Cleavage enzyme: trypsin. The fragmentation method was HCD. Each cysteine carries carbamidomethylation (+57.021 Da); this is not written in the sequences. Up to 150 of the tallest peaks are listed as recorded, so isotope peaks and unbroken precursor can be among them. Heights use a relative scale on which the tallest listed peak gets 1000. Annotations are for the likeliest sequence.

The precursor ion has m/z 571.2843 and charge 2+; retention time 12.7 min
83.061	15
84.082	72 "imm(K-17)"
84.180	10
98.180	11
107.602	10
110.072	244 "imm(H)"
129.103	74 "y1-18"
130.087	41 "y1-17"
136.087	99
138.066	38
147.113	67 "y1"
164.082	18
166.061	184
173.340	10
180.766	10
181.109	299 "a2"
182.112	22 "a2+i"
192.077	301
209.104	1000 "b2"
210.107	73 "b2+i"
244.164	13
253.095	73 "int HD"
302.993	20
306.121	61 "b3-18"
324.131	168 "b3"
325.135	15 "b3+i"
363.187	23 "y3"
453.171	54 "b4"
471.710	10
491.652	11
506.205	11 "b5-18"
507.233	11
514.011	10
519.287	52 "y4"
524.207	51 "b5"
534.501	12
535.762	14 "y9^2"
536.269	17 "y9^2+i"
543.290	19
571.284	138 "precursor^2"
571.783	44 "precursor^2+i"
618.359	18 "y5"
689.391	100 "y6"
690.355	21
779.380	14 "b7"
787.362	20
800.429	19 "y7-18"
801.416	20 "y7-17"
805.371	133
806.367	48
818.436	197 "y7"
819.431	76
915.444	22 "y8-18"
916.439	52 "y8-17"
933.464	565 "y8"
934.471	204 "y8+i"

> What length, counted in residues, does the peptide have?
Residue count: 10.

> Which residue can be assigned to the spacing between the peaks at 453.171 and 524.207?
A residue mass of 71.037, that of alanine (A), matches the observed gap of 71.036.

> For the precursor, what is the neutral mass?
(m/z − 1.00728) × 2 = 1140.554 Da.

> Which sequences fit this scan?
AHDEAVRSEK
Probability: 99%

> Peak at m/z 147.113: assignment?
The peak at m/z 147.113 is the ion y1, which here means the last residue (K), charge 1+.